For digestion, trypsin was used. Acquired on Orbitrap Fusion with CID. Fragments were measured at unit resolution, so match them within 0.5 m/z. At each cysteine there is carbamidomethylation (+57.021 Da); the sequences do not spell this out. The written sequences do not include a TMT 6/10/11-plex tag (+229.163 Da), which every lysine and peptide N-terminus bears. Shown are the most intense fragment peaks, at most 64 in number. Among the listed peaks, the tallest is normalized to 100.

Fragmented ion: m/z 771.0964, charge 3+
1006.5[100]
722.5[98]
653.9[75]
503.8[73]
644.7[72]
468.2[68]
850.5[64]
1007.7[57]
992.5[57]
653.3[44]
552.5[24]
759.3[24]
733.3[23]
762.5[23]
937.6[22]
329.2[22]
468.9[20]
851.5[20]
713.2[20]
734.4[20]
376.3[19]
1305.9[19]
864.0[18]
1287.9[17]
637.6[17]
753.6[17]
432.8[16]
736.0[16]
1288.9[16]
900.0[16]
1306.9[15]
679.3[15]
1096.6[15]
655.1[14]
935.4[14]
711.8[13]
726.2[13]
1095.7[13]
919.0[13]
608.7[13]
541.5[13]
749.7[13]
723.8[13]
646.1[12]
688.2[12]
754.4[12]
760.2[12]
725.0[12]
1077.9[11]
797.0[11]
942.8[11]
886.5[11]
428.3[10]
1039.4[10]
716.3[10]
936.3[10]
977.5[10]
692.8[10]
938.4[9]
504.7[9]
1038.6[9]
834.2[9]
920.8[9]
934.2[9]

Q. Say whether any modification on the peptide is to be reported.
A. No modifications to list.

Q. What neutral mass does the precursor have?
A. Taking the proton mass 1.00728 off the m/z and then multiplying by 3 gives 2310.267 Da.

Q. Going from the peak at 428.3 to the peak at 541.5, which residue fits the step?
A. gap=113.2; residue=leucine or isoleucine (L/I); residue mass=113.1

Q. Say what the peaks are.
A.
mz,ion
1006.5,b8
722.5,b13-H2O(2+)
503.8,b8(2+)
468.2,b7(2+)
850.5,y8
1007.7,b8 iso1
992.5,b18(2+)
653.3,y13(2+)
733.3,b5
937.6,y9
329.2,y3
851.5,y8 iso1
1305.9,y13
637.6,b11(2+)
753.6,y7
1306.9,y13 iso1
935.4,b7
1095.7,y11
608.7,b10(2+)
541.5,y5
942.8,b17(2+)
428.3,y4
936.3,b7 iso1
1038.6,y10

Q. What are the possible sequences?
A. STSPMMAAPLGTSPVLLVGPR
How sure: 99%

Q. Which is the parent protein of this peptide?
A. Uridine kinase (PAPYR_1120, A0ABQ8UTL6), residues 281 to 301.

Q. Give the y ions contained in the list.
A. y3, y4, y5, y7, y8, y9, y10, y11 and y13.

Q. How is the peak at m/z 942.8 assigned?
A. The peak at m/z 942.8 is assigned to b17(2+), which represents the first 17 residues (STSPMMAAPLGTSPVLL), charge 2+.